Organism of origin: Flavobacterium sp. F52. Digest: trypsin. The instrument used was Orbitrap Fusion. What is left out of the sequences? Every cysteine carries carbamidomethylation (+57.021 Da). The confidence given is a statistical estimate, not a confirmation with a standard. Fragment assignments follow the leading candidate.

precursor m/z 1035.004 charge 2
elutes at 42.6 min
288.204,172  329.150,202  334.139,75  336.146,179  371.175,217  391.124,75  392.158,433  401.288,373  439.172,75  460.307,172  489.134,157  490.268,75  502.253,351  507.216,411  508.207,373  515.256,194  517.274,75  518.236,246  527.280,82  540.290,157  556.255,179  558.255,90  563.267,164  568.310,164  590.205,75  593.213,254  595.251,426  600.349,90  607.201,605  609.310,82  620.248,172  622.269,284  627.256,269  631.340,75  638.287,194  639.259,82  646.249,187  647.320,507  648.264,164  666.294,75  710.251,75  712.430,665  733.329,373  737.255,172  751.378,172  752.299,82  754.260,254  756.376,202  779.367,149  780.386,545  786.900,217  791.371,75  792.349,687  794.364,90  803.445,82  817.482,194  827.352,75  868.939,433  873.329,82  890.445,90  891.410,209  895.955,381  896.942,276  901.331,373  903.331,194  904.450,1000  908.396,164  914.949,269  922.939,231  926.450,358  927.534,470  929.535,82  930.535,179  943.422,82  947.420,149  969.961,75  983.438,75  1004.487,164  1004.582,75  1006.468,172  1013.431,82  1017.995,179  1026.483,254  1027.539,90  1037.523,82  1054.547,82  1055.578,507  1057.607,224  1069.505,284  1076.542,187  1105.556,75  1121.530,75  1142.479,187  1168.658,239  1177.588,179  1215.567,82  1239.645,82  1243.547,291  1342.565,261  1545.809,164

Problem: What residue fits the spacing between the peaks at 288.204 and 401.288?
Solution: Between the peaks lies a gap of 113.084, matching leucine or isoleucine (L/I), for which the residue mass is 113.084.

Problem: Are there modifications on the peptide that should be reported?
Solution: Yes, this peptide has oxidation on M2.

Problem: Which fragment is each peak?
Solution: y2 288.204; b3 391.124; y3 401.288; b4-NH3 489.134; b5 607.201; y6 712.430; b6-NH3 737.255; b6 754.260; b7 901.331; y8 927.534; parent-NH3²⁺ 1026.483; y9 1055.578; b9 1142.479; y10 1168.658; b10 1243.547

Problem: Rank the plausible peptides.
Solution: DM(ox)QDTFFIQTNPDVLLR
Reliability: 0.99

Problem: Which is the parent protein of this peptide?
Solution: Phenylalanine--tRNA ligase alpha subunit (pheS, A0AAC9GJ67, Flavobacterium anhuiense), residues 149 to 165.

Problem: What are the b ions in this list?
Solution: b3, b5, b6, b7, b9 and b10.